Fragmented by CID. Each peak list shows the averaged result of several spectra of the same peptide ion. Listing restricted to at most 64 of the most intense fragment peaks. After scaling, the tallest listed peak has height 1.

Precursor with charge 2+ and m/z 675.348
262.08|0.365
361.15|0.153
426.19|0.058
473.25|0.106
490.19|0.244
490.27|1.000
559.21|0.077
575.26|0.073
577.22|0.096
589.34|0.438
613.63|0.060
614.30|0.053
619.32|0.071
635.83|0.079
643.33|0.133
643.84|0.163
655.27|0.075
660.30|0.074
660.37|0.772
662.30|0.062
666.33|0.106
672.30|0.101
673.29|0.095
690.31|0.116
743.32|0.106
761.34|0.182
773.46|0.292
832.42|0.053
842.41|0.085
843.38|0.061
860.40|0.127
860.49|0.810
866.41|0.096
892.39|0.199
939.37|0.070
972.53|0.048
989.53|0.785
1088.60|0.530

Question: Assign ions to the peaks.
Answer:
y4 490.27
y5 +V 589.34
y6 +A 660.37
y7 +L 773.46
y8 +S 860.49
y9 +E 989.53
y10 +V 1088.60
b2 +NM[Oxidation] 262.08
b3 +V 361.15
b4 +E 490.19
b5 +S 577.22
b6 +L 690.31
b7 +A 761.34
b8 +V 860.40
y4-NH3 473.25
b4-CH4SO 426.19
b5-H2O 559.21
b6-H2O 672.30
b7-H2O 743.32
b8-H2O 842.41
b8-NH3 843.38
a6 662.30
a8 832.42
p-CH4SO++ 643.33
p-H2O++ 666.33
p-CH4SO++ isotope 643.84

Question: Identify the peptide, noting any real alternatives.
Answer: NM[Oxidation]VESLAVPAFR
Assignment confidence: firm

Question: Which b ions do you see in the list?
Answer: b2, b3, b4, b5, b6, b7 and b8.

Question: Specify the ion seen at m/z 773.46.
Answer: Ion: y7. m/z: 773.46. Corresponds to the last 7 residues (LAVPAFR), charge 1+.